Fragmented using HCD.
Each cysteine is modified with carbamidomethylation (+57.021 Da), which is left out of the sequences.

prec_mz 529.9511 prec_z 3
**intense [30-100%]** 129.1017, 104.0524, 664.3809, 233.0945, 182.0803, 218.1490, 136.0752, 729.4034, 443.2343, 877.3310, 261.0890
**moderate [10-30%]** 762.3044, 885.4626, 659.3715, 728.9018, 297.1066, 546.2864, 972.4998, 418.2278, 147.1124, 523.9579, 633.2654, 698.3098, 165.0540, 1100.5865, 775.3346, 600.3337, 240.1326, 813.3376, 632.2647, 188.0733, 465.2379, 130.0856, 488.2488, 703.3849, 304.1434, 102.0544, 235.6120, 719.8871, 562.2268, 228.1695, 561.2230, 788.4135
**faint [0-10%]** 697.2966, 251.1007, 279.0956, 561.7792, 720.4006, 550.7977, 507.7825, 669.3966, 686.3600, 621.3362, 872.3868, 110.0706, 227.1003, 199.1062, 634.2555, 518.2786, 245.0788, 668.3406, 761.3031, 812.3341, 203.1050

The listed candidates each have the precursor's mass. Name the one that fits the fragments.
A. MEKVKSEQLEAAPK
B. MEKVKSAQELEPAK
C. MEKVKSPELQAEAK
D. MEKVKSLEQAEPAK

Which one? C, MEKVKSPELQAEAK. Matched b and y ions stand at 12 for A, 14 for B, 19 for C and 13 for D.

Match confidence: very high, 99%
Annotated peaks: 147.1124 (y1), 218.1490 (y2), 418.2278 (y4), 546.2864 (y5), 659.3715 (y6), 788.4135 (y7), 885.4626 (y8), 443.2343 (y8²⁺), 972.4998 (y9), 1100.5865 (y10), 550.7977 (y10²⁺), 600.3337 (y11²⁺), 664.3809 (y12²⁺), 728.9018 (y13²⁺), 261.0890 (b2), 488.2488 (b4), 703.3849 (b6), 465.2379 (b8²⁺), 621.3362 (b11²⁺), 129.1017 (y1-H2O), 130.0856 (y1-NH3), 719.8871 (y13-H2O²⁺), 686.3600 (b6-NH3), 233.0945 (a2), 199.1062 (PE-CO internal), 227.1003 (PE internal), 228.1695 (KV internal), 102.0544 (imm E), 104.0524 (imm M), 729.4034 (y13²⁺ M+1)